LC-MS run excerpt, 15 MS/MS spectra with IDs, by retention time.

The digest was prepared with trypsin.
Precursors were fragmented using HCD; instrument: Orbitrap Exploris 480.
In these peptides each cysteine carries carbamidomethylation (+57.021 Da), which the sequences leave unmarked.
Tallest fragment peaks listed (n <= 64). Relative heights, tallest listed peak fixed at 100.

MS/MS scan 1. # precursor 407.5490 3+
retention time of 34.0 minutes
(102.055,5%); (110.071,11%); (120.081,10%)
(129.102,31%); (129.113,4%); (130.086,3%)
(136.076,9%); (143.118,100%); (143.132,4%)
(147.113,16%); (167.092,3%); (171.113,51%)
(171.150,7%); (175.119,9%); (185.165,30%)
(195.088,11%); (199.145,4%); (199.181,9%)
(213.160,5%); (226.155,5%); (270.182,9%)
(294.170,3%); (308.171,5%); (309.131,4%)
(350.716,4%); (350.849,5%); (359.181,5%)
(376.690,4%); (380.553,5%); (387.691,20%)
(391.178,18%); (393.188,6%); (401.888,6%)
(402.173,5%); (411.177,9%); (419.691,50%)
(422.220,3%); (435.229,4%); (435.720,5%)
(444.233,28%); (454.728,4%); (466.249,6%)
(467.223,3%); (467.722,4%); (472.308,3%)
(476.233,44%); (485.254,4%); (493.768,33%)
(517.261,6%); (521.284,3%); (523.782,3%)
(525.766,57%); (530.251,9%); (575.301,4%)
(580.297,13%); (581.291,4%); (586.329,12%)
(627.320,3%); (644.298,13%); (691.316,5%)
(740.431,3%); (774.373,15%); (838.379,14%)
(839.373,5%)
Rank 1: AVVIGHNHAM(ox)R 0.99
Elemental formula: C51H85N19O14S
Bond coverage: 9 of 10
Peak identities: 175.119 y1+ +R; 393.188 y3+ +AM(ox); 530.251 y4+ +H; 644.298 y5+ +N; 391.178 y6++ +H; 838.379 y7+ +G; 419.691 y7++; 476.233 y8++ +I; 525.766 y9++ +V; 350.849 y9+++; 575.301 y10++ +V; 171.113 b2+ +AV; 270.182 b3+ +V; 466.249 y4-CH4SO+; 580.297 y5-CH4SO+; 359.181 y6-CH4SO++; 774.373 y7-CH4SO+; 387.691 y7-CH4SO++; 411.177 y7-NH3++; 444.233 y8-CH4SO++; 467.722 y8-NH3++; 493.768 y9-CH4SO++; 517.261 y9-NH3++; 143.118 a2+; 167.092 int(GH-CO); 171.150 int(VV-CO); 185.165 int(VI-CO); 195.088 int(GH); 199.145 int(VV); 213.160 int(VI); 308.171 int(IGH); 309.131 int(GHN); 110.071 immonium H; 129.113 immonium R

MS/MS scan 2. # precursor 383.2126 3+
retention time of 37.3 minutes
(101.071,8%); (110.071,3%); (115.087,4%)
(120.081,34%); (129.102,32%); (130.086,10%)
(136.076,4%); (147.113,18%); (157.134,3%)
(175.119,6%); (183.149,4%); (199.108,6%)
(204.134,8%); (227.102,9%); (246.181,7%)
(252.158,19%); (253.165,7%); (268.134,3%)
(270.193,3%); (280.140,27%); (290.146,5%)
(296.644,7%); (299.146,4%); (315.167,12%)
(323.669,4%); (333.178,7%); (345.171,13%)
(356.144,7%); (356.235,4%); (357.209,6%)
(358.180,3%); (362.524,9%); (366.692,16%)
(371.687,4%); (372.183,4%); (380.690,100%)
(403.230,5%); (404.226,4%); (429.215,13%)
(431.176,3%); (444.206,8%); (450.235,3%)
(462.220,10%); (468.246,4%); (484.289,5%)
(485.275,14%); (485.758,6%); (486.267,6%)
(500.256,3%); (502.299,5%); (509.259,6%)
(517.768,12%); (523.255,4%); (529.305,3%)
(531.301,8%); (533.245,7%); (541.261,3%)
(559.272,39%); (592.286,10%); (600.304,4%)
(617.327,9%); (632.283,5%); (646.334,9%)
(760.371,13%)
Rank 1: IRNFDQQVK 0.99
Elemental formula: C50H82N16O15
Bond coverage: 6 of 8
Peak identities: 147.113 y1+ +K; 246.181 y2+ +V; 502.299 y4+ +QQ; 617.327 y5+ +D; 517.768 y8++ +RNF; 270.193 b2+ +IR; 531.301 b4+ +NF; 646.334 b5+ +D; 323.669 b5++; 129.102 y1-H2O+; 130.086 y1-NH3+; 357.209 y3-NH3+; 484.289 y4-H2O+; 485.275 y4-NH3+; 600.304 y5-NH3+; 509.259 y8-NH3++; 253.165 b2-NH3+; 356.235 a3+; 533.245 int(RNFD); 101.071 immonium Q; 120.081 immonium F

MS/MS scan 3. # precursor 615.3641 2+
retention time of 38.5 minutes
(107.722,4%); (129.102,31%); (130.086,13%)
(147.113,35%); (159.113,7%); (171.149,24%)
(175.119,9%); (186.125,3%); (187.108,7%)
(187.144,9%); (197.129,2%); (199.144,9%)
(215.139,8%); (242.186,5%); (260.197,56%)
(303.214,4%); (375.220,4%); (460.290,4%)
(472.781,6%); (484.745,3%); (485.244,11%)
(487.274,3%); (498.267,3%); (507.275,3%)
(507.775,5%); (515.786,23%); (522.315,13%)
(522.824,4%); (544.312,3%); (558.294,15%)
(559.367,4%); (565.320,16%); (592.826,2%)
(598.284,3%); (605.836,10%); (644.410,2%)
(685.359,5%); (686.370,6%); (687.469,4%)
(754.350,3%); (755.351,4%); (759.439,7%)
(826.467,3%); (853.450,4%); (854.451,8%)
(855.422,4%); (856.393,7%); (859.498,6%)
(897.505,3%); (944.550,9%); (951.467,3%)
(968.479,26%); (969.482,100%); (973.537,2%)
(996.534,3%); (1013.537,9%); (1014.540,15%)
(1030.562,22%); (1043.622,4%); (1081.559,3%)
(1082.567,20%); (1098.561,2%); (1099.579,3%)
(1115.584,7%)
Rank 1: SVVGKDLVEKR 0.90
Elemental formula: C53H96N16O17
Bond coverage: 6 of 10
Peak identities: 175.119 y1+ +R; 303.214 y2+ +K; 644.410 y5+ +LVE; 759.439 y6+ +D; 944.550 y8+ +GK; 472.781 y8++; 1043.622 y9+ +V; 522.315 y9++; 187.108 b2+ +SV; 159.113 a2+
Likely co-fragmented peptide: ITAERNPADLK, 2+, precursor 614.34. Ions: 147.113 y1+; 215.139 b2+; 260.197 y2+; 685.359 b6+; 853.450 b8+; 968.479 b9+; 1013.537 y9+; 1081.559 b10+

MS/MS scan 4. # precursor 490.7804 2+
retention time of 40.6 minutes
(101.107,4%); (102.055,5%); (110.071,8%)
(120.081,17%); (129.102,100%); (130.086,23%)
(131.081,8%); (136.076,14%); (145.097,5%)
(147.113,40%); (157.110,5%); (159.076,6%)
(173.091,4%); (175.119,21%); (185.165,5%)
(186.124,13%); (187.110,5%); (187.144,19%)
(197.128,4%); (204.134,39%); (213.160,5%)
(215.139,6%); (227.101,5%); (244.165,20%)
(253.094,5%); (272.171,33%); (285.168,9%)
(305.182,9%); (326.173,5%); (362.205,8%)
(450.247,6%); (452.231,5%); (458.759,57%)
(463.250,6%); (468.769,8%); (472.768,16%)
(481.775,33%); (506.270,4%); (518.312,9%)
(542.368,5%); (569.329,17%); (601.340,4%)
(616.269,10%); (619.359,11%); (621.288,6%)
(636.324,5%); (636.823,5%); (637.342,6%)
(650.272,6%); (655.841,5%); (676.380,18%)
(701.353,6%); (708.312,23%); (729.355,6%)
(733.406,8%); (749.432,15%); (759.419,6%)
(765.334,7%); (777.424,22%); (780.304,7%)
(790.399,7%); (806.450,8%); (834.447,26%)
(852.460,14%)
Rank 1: RFTLTGTGK 0.99
Elemental formula: C43H73N13O13
Bond coverage: 5 of 8
Peak identities: 147.113 y1+ +K; 204.134 y2+ +G; 305.182 y3+ +T; 362.205 y4+ +G; 463.250 y5+ +T; 518.312 b4+; 619.359 b5+ +T; 676.380 b6+ +G; 777.424 b7+ +T; 834.447 b8+ +G; 129.102 y1-H2O+; 130.086 y1-NH3+; 186.124 y2-H2O+; 187.110 y2-NH3+; 173.091 y4-NH3++; 806.450 y8-H2O+; 601.340 b5-H2O+; 759.419 b7-H2O+; 749.432 a7+; 481.775 precursor-H2O++; 101.107 immonium K; 120.081 immonium F

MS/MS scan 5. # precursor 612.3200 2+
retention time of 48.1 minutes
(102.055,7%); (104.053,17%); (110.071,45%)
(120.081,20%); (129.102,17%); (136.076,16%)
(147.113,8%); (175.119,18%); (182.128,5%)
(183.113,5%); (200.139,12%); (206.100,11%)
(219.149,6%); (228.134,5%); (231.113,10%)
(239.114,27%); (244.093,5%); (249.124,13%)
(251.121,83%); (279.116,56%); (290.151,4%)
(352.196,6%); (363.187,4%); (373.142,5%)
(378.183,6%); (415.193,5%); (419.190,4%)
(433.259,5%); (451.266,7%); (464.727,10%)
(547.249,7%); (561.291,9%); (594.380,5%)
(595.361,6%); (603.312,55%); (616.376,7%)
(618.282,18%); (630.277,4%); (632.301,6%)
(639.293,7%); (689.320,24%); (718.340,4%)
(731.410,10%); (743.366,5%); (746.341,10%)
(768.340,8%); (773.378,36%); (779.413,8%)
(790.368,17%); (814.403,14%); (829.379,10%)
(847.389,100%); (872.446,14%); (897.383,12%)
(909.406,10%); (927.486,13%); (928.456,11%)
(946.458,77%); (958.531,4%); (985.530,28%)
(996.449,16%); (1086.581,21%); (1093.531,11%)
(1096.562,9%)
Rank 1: HTIVPDEISGR 0.99
Elemental formula: C52H86N16O18
Bond coverage: 5 of 10
Peak identities: 175.119 y1+ +R; 773.378 y7+; 872.446 y8+ +V; 985.530 y9+ +I; 1086.581 y10+ +T; 239.114 b2+ +HT; 352.196 b3+ +I; 451.266 b4+ +V; 378.183 y7-H2O++; 433.259 b4-H2O+; 603.312 precursor-H2O++; 102.055 immonium E; 110.071 immonium H
Likely co-fragmented peptide: MFVGTAAQEDR, 2+, precursor 612.79. Ions: 279.116 b2+; 419.190 y3+; 547.249 y4+; 618.282 y5+; 689.320 y6+; 790.368 y7+; 847.389 y8+; 946.458 y9+; 1093.531 y10+

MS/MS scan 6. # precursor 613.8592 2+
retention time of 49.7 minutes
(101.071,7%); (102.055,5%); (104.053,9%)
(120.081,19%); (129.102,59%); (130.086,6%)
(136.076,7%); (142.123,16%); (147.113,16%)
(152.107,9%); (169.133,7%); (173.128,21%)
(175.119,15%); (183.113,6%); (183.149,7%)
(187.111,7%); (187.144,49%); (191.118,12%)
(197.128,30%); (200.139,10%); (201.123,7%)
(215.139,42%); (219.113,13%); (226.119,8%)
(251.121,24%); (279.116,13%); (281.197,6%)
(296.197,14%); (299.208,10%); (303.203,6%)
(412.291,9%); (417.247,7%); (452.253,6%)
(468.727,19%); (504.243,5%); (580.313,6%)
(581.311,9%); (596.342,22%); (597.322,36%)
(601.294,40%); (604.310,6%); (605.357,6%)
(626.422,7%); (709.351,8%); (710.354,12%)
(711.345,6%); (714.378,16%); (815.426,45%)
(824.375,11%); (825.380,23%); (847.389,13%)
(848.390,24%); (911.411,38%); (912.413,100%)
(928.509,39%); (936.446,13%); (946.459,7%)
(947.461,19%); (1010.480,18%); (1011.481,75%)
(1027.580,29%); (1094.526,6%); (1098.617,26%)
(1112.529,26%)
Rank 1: KAVLTIPEAER 0.99
Elemental formula: C54H95N15O17
Bond coverage: 8 of 10
Peak identities: 175.119 y1+ +R; 504.243 y4+ +EAE; 601.294 y5+ +P; 714.378 y6+ +I; 815.426 y7+ +T; 928.509 y8+ +L; 1027.580 y9+ +V; 1098.617 y10+ +A; 200.139 b2+ +KA; 299.208 b3+ +V; 412.291 b4+ +L; 626.422 b6+ +TI; 183.113 b2-NH3+; 281.197 b3-H2O+; 102.055 immonium E
Likely co-fragmented peptide: LTVSDEYNGVK, 2+, precursor 612.81. Ions: 147.113 y1+; 215.139 b2+; 303.203 y3+; 417.247 y4+; 580.313 y5+; 709.351 y6+; 824.375 y7+; 911.411 y8+; 1010.480 y9+

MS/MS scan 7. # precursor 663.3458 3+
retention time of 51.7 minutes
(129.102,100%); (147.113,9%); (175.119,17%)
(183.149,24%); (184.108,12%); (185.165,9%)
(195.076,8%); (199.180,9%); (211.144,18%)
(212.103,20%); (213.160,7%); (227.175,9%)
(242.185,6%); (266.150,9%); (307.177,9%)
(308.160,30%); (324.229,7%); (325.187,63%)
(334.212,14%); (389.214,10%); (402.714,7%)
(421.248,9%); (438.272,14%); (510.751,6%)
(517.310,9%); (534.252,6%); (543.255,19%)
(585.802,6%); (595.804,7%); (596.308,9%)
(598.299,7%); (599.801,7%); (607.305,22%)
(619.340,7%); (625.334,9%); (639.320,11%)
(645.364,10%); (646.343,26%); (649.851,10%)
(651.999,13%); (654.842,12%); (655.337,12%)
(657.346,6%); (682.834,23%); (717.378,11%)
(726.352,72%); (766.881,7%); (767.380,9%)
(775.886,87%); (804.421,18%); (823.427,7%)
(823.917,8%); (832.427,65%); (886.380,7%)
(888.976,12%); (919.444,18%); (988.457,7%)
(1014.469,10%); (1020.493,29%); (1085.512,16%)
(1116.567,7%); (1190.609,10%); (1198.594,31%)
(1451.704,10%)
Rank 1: NPIIVSSSGLTDSAEKNQK 0.99
Elemental formula: C83H142N24O32
Bond coverage: 14 of 18
Peak identities: 147.113 y1+ +K; 389.214 y3+ +NQ; 517.310 y4+ +K; 804.421 y7+ +SAE; 402.714 y7++; 919.444 y8+ +D; 1020.493 y9+ +T; 510.751 y9++; 1190.609 y11+ +GL; 595.804 y11++; 639.320 y12++ +S; 682.834 y13++ +S; 1451.704 y14+ +S; 726.352 y14++; 775.886 y15++ +V; 832.427 y16++ +I; 888.976 y17++ +I; 625.334 y18+++ +P; 212.103 b2+ +NP; 325.187 b3+ +I; 438.272 b4+ +I; 129.102 y1-H2O+; 766.881 y15-H2O++; 767.380 y15-NH3++; 823.427 y16-H2O++; 823.917 y16-NH3++; 195.076 b2-NH3+; 307.177 b3-H2O+; 308.160 b3-NH3+; 421.248 b4-NH3+; 184.108 a2+; 657.346 precursor-H2O+++; 183.149 int(PI-CO); 185.165 int(IV-CO); 199.180 int(II-CO); 211.144 int(PI); 213.160 int(IV); 227.175 int(II); 324.229 int(PII); 596.308 y11++ 13C

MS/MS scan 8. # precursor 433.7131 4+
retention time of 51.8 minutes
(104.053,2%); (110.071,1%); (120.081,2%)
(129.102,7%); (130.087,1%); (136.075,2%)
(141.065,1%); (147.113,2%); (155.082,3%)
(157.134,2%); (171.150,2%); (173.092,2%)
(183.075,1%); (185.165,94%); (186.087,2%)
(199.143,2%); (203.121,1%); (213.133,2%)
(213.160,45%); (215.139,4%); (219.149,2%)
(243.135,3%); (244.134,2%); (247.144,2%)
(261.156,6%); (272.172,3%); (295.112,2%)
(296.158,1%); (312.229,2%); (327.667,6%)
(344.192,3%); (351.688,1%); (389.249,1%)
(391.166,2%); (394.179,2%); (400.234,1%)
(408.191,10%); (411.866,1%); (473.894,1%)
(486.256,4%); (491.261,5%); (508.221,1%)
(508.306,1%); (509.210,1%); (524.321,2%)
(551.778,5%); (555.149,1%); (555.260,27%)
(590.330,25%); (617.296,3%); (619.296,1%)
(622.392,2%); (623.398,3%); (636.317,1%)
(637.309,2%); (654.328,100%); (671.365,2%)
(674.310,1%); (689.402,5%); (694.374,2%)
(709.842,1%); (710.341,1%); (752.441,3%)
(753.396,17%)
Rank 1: EAIANMMGDKYVHPR 0.99
Elemental formula: C74H118N22O22S2
Bond coverage: 9 of 14
Peak identities: 272.172 y2+ +PR; 508.306 y4+ +VH; 671.365 y5+ +Y; 400.234 y6++ +K; 486.256 y8++ +GD; 551.778 y9++ +M; 617.296 y10++ +M; 411.866 y10+++; 674.310 y11++ +N; 709.842 y12++ +A; 654.328 y5-NH3+; 327.667 y5-NH3++; 183.075 b2-H2O+; 296.158 b3-H2O+; 173.092 a2+; 104.053 immonium M; 110.071 immonium H; 136.075 immonium Y; 710.341 y12++ 13C
Likely co-fragmented peptide: LVVFM(ox)NK, 2+, precursor 433.74. Ions: 147.113 y1+; 213.160 b2+; 261.156 y2+; 312.229 b3+; 408.191 y3+; 555.260 y4+; 753.396 y6+

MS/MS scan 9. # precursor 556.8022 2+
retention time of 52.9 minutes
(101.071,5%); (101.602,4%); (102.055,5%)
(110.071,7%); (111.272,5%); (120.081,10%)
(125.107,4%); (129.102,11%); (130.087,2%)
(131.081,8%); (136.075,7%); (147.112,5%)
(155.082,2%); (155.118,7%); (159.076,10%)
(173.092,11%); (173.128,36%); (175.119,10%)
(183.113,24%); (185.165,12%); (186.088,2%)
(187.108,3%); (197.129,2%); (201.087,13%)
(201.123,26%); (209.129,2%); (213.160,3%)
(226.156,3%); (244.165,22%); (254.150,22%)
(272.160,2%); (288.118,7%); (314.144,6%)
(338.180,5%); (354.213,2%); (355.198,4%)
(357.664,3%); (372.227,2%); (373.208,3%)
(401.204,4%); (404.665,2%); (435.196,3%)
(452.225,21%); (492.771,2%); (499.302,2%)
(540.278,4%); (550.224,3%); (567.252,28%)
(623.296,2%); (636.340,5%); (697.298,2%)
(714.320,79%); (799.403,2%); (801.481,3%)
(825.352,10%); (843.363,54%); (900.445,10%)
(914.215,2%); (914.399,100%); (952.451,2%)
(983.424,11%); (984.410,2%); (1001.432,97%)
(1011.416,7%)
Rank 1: LVTYATYGPK 0.90
Elemental formula: C53H81N11O15
Bond coverage: 5 of 9
Peak identities: 147.112 y1+ +K; 244.165 y2+ +P; 636.340 y6+; 799.403 y7+ +Y; 900.445 y8+ +T; 213.160 b2+ +LV; 129.102 y1-H2O+; 130.087 y1-NH3+; 226.156 y2-H2O+; 185.165 a2+; 136.075 immonium Y
Likely co-fragmented peptide: LSAEFDNYR, 2+, precursor 557.76. Ions: 175.119 y1+; 201.123 b2+; 272.160 b3+; 338.180 y2+; 401.204 b4+; 452.225 y3+; 567.252 y4+; 714.320 y5+; 843.363 y6+; 914.399 y7+; 1001.432 y8+

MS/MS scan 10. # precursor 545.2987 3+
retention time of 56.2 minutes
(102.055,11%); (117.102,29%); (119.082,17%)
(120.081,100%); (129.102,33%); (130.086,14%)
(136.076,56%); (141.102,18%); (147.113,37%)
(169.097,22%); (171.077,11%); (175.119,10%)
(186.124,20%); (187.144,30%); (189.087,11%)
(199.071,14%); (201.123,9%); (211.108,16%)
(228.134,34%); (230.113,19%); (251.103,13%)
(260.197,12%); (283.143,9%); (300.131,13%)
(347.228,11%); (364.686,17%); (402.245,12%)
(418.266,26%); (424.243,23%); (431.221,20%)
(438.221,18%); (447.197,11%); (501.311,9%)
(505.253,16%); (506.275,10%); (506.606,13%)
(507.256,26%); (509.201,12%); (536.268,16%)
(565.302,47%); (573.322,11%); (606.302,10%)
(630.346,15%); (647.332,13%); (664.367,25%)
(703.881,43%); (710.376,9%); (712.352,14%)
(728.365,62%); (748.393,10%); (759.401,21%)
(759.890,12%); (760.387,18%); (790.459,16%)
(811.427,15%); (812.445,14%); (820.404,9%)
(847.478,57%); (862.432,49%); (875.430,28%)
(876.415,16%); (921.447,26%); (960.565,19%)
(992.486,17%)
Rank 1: VQFNNAIGPYKGGIR 0.98
Elemental formula: C74H116N22O20
Bond coverage: 8 of 14
Peak identities: 175.119 y1+ +R; 402.245 y4+ +GGI; 790.459 y7+ +PYK; 847.478 y8+ +G; 424.243 y8++; 960.565 y9+ +I; 573.322 y11++ +NA; 630.346 y12++ +N; 703.881 y13++ +F; 228.134 b2+ +VQ; 759.401 y14-NH3++; 211.108 b2-NH3+; 300.131 int(NNA); 447.197 int(FNNA); 120.081 immonium F; 136.076 immonium Y
Likely co-fragmented peptide: ESFYM(ox)ASLK, 2+, precursor 546.25. Ions: 147.113 y1+; 260.197 y2+; 347.228 y3+; 418.266 y4+; 565.302 y5+; 728.365 y6+; 875.430 y7+

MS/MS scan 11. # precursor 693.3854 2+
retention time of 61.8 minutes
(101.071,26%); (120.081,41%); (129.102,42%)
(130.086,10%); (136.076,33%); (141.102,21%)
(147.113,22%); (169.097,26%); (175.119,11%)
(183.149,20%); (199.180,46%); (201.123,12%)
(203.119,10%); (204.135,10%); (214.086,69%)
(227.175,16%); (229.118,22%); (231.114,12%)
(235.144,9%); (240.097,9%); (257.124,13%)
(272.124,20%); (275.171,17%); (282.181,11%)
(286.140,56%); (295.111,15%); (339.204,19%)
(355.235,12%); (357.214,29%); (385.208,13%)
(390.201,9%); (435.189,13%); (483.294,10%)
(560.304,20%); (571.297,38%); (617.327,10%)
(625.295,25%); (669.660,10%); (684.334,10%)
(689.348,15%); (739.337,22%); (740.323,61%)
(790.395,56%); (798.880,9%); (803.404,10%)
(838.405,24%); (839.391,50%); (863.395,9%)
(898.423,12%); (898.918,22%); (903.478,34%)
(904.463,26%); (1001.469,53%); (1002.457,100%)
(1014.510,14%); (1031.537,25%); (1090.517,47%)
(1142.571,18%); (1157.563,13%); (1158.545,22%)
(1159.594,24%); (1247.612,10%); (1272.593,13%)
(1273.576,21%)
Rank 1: LIQQITEGIQDK 0.99
Elemental formula: C60H104N16O21
Bond coverage: 8 of 11
Peak identities: 147.113 y1+ +K; 390.201 y3+ +QD; 560.304 y5+ +GI; 689.348 y6+ +E; 790.395 y7+ +T; 903.478 y8+ +I; 1031.537 y9+ +Q; 1159.594 y10+ +Q; 227.175 b2+ +LI; 355.235 b3+ +Q; 483.294 b4+ +Q; 129.102 y1-H2O+; 130.086 y1-NH3+; 1014.510 y9-NH3+; 1142.571 y10-NH3+; 571.297 y10-H2O++; 199.180 a2+; 101.071 immonium Q

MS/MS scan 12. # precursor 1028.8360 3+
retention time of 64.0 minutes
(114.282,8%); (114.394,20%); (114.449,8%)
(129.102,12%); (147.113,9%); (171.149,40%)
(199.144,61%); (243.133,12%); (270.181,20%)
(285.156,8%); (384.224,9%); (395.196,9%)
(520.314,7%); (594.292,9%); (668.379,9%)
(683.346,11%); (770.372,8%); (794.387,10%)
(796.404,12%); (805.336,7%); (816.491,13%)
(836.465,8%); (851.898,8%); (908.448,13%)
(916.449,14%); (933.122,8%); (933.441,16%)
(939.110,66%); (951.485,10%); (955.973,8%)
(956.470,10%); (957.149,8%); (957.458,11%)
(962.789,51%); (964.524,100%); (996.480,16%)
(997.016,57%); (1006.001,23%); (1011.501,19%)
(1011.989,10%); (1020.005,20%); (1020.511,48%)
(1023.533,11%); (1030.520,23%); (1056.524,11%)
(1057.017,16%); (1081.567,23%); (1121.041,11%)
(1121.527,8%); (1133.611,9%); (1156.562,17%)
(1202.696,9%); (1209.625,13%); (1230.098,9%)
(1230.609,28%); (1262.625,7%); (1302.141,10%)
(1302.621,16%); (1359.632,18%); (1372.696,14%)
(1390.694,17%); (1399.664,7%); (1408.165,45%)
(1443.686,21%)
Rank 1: VVAPDGSFAETPASKDSYETTDLGEKIEK 0.99
Elemental formula: C134H210N32O51
Bond coverage: 13 of 28
Peak identities: 147.113 y1+ +K; 816.491 y7+; 1133.611 y10+ +TTD; 957.458 y17++; 1006.001 y18++ +P; 1056.524 y19++ +T; 1121.041 y20++ +E; 1156.562 y21++ +A; 1230.098 y22++ +F; 1302.141 y24++ +GS; 1359.632 y25++ +D; 1408.165 y26++ +P; 939.110 y26+++; 1443.686 y27++ +A; 962.789 y27+++; 199.144 b2+ +VV; 270.181 b3+ +A; 129.102 y1-H2O+; 1399.664 y26-NH3++; 171.149 a2+; 384.224 int(PASK); 1057.017 y19++ 13C
Likely co-fragmented peptide: EILDTNYQGEVINHDVAK, 2+, precursor 1029.51. Ions: 243.133 b2+; 683.346 y6+; 1081.567 y10+; 1209.625 y11+; 1372.696 y12+

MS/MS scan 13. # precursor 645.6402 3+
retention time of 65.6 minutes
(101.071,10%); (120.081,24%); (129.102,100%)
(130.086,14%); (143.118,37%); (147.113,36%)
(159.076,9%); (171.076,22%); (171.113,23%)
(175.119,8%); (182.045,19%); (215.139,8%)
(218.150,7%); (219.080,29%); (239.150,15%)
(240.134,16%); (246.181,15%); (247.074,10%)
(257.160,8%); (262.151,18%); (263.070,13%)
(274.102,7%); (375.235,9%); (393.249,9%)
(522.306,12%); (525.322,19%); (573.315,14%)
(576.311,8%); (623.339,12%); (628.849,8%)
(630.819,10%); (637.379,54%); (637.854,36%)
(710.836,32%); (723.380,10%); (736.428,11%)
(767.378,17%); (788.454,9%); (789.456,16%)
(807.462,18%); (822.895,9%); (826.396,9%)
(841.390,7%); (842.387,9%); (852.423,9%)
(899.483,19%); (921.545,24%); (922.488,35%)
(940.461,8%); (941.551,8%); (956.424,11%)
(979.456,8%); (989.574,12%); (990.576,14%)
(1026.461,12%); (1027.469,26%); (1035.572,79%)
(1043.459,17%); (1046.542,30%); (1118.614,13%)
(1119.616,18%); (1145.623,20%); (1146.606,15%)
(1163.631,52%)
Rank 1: TGDQICTLGHEFGSVTGR 0.90
Elemental formula: C80H127N25O29S
Bond coverage: 9 of 17
Peak identities: 175.119 y1+ +R; 576.311 y6+; 723.380 y7+ +F; 852.423 y8+ +E; 630.819 y12++; 710.836 y13++ +C; 767.378 y14++ +I; 159.076 b2+ +TG; 274.102 b3+ +D; 822.895 y15-NH3++; 101.071 immonium Q; 120.081 immonium F
Likely co-fragmented peptide: KQLDALTEFVK, 2+, precursor 646.36. Ions: 147.113 y1+; 246.181 y2+; 257.160 b2+; 393.249 y3+; 623.339 y5+; 736.428 y6+; 807.462 y7+; 899.483 b8+; 922.488 y8+; 1035.572 y9+; 1145.623 b10+; 1163.631 y10+

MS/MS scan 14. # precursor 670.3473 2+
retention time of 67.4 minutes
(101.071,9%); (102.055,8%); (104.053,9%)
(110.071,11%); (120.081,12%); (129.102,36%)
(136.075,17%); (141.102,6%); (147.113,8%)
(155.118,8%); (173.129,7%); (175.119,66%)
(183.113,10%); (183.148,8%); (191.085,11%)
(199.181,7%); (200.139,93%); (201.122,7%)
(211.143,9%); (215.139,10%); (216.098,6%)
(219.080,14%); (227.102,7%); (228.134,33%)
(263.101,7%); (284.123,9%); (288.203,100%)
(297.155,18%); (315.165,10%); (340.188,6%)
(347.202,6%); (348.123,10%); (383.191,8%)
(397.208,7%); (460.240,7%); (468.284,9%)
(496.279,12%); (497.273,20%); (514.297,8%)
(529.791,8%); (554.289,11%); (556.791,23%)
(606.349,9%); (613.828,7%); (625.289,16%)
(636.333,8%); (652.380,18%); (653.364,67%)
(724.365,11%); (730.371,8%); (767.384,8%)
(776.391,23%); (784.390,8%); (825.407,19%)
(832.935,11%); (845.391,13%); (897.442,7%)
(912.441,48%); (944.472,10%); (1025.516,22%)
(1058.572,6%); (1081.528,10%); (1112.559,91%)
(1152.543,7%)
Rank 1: NISLSTVYDTAR 0.99
Elemental formula: C57H94N16O21
Bond coverage: 8 of 11
Peak identities: 175.119 y1+ +R; 347.202 y3+ +TA; 625.289 y5+ +YD; 724.365 y6+ +V; 825.407 y7+ +T; 912.441 y8+ +S; 1025.516 y9+ +L; 1112.559 y10+ +S; 556.791 y10++; 228.134 b2+ +NI; 315.165 b3+ +S; 297.155 b3-H2O+; 497.273 b5-H2O+; 200.139 a2+; 173.129 int(IS-CO); 183.113 int(IS-H2O); 201.122 int(IS); 136.075 immonium Y

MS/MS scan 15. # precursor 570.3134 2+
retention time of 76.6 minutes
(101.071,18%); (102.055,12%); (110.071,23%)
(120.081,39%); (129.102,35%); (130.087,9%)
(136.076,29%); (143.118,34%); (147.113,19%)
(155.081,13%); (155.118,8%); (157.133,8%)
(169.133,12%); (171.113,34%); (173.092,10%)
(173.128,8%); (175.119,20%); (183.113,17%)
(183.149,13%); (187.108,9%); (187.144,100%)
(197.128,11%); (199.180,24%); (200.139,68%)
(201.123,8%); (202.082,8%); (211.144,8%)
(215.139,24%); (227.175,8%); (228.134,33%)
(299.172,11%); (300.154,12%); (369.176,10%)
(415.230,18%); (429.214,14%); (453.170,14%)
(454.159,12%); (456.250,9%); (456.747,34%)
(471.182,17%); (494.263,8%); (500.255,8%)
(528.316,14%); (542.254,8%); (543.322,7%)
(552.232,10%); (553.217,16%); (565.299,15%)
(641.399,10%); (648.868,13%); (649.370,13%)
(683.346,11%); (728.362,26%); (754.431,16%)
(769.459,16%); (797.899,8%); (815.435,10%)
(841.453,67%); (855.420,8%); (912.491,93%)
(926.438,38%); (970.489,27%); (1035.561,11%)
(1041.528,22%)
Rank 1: NLASGFYLVR 0.90
Elemental formula: C53H82N14O14
Bond coverage: 4 of 9
Peak identities: 175.119 y1+ +R; 754.431 y6+; 841.453 y7+ +S; 912.491 y8+ +A; 456.747 y8++; 228.134 b2+ +NL; 299.172 b3+ +A; 369.176 b4-NH3+; 200.139 a2+; 120.081 immonium F; 136.076 immonium Y
Likely co-fragmented peptide: VAELYAAFEK, 2+, precursor 570.80. Ions: 147.113 y1+; 171.113 b2+; 300.154 b3+; 494.263 y4+; 565.299 y5+; 728.362 y6+; 970.489 y8+; 1041.528 y9+